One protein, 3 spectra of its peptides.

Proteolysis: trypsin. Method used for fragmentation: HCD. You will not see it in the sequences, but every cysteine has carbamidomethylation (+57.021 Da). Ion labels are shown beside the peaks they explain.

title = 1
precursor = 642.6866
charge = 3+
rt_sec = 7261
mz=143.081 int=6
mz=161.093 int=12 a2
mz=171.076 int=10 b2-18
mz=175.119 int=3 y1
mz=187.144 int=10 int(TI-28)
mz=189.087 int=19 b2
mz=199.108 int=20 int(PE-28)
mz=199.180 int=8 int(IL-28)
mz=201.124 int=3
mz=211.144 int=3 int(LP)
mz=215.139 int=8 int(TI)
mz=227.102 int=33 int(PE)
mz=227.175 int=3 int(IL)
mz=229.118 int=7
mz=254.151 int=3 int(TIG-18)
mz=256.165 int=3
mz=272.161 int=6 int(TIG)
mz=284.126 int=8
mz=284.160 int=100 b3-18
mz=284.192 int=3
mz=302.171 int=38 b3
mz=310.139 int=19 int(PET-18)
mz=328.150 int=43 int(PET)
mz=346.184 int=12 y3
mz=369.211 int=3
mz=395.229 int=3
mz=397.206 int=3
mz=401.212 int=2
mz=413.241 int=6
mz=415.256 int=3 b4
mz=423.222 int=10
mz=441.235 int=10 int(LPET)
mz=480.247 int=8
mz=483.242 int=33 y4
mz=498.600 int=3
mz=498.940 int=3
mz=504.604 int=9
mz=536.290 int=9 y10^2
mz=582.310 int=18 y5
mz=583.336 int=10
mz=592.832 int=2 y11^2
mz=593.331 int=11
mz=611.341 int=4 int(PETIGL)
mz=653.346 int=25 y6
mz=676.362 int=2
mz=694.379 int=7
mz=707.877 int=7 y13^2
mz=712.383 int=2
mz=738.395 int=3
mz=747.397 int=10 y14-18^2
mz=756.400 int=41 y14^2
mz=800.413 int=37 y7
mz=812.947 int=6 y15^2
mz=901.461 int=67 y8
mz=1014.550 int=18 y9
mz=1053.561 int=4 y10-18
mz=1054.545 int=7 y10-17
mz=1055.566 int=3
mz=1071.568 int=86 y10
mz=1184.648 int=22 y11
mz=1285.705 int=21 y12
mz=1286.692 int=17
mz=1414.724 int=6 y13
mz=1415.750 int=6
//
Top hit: STILPETIGLTFAVHNGR [0.99]

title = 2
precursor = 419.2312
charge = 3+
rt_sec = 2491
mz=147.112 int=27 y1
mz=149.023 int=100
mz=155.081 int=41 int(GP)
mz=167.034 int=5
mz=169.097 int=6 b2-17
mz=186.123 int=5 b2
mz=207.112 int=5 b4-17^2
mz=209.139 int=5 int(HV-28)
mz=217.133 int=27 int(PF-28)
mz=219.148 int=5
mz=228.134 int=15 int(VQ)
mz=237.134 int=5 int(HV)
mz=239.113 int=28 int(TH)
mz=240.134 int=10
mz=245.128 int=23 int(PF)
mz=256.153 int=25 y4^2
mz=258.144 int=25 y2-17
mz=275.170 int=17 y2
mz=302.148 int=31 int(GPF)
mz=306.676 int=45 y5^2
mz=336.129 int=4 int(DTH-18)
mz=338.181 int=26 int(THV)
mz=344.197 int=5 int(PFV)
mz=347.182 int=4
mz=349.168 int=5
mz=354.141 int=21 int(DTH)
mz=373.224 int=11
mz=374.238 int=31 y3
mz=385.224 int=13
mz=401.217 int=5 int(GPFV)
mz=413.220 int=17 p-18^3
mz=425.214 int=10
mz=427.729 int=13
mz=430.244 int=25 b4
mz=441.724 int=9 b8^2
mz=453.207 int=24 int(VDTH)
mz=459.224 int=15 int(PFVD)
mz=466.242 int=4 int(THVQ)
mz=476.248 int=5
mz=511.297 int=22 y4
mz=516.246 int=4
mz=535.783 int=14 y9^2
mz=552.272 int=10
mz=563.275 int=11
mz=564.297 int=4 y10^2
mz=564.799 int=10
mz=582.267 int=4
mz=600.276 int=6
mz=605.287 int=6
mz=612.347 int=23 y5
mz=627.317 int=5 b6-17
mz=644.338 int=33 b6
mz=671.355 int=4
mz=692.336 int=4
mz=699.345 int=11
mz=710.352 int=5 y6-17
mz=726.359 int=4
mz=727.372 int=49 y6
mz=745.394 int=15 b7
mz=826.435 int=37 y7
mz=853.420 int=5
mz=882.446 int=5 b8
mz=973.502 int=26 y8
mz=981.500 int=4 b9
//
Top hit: KGPFVDTHVQK [0.99]

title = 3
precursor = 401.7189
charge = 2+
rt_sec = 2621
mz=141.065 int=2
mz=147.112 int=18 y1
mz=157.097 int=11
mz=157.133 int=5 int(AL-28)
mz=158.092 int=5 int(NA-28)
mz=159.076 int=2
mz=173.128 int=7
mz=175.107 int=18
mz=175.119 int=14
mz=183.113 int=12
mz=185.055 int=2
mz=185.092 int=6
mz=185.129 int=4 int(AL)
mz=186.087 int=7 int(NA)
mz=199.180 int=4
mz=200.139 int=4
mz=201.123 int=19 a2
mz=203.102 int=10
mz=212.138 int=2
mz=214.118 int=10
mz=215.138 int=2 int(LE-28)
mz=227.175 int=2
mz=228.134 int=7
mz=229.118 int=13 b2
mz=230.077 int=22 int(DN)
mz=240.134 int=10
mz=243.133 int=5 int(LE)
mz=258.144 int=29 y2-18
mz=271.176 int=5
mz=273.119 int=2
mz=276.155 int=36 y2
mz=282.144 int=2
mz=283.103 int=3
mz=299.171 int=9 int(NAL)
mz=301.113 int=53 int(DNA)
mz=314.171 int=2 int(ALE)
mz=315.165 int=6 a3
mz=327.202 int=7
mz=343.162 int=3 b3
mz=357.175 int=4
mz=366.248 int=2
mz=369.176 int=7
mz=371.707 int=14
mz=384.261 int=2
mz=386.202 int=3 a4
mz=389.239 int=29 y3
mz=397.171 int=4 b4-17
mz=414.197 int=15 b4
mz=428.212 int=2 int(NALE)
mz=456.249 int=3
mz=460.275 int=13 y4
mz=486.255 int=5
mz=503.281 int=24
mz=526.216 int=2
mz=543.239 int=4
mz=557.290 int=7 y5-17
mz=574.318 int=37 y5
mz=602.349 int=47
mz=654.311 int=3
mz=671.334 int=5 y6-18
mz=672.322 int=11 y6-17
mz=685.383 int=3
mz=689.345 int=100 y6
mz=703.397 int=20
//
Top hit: IDNALEK [0.99]

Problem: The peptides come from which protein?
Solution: Small ribosomal subunit protein uS19 (rpsS, Q6MJ18, Bdellovibrio bacteriovorus).

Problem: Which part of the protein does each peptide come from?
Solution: KGPFVDTHVQK (7-17), IDNALEK (19-25), STILPETIGLTFAVHNGR (38-55).

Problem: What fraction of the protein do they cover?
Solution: 36 of its 95 residues (38%).